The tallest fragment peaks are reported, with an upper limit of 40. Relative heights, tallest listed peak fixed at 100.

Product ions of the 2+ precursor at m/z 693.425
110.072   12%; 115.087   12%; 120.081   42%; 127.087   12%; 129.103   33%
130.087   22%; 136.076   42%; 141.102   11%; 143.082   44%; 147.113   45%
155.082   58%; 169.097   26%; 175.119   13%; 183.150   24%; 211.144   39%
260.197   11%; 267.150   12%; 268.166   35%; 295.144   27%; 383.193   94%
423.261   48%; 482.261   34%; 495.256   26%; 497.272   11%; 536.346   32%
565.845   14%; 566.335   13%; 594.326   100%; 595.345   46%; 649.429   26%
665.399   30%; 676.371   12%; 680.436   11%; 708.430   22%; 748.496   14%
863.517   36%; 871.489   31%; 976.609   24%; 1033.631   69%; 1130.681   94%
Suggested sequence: AALPGLDVLIYLK 99%
Mods: none | Elemental formula: C67H112N14O17 | Share of listed intensity explained: 67% | Cleavages seen: 10 of 12 | Residues the ladder does not order: L6-D7
Peak annotations:
- y1, 147.113
- y2, 260.197
- y3, 423.261
- y4, 536.346
- y5, 649.429
- y6, 748.496
- y8, 976.609
- y9, 1033.631
- y10, 1130.681
- y10(2+), 565.845
- b2, 143.082
- y1-H2O, 129.103
- y1-NH3, 130.087
- a2, 115.087
- internal PG-CO, 127.087
- internal PG, 155.082
- internal LP-CO, 183.150
- internal LP, 211.144
- internal LPG, 268.166
- internal PGLD, 383.193
- internal PGLDV, 482.261
- internal PGLDVL, 595.345
- Imm-Y, 136.076

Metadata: Experimental condition: material: SDS-PAGE gel band of immunoprecipitate; treatment: immunoprecipitation with monoclonal antibody; extract: antibody pull-down, in-gel digest. The proteins were cleaved with trypsin. Peptide fragmentation: HCD.